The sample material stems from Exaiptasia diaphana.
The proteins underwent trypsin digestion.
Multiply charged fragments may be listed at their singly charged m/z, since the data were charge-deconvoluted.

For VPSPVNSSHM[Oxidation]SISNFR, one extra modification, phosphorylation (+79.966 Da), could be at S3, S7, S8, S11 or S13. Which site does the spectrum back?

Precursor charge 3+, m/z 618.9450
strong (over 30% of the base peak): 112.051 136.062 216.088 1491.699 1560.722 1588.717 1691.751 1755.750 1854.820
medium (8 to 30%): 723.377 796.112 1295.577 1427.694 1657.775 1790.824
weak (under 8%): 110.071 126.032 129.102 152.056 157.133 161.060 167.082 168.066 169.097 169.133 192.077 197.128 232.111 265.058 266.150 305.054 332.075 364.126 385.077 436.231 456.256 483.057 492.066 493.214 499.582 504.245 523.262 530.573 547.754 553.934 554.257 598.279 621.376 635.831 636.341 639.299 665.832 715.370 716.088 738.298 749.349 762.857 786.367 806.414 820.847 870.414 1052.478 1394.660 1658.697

A fit to b3 at 364.126, y11 at 1295.577 and y13 at 1491.699 is obtained with S3 and not with S7. S3 fits b3 at 364.126, y11 at 1295.577 and y13 at 1491.699; the alternative, S8, fails to. The ions y6 at 723.377, y11 at 1295.577 and y13 at 1491.699 fit S3 and not S11. The modification is on S3: VPS[Phospho]PVNSSHM[Oxidation]SISNFR.

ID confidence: 99%
Fragment assignments:
110.071 imm(H)
169.133 a2
197.128 b2
265.058 int. PS[Phospho]
266.150 b3-H3PO4
364.126 b3
436.231 y3
493.214 b9^2
504.245 y8^2
523.262 y4
547.754 y9^2
636.341 y5
723.377 y6
806.414 y7-CH4SO
820.847 y14-H2O^2
870.414 y7
1295.577 y11
1427.694 y13-CH4SO
1491.699 y13
1560.722 y14-H3PO4
1657.775 y15-H3PO4
1658.697 y14
1691.751 y15-CH4SO
1755.750 y15
1854.820 p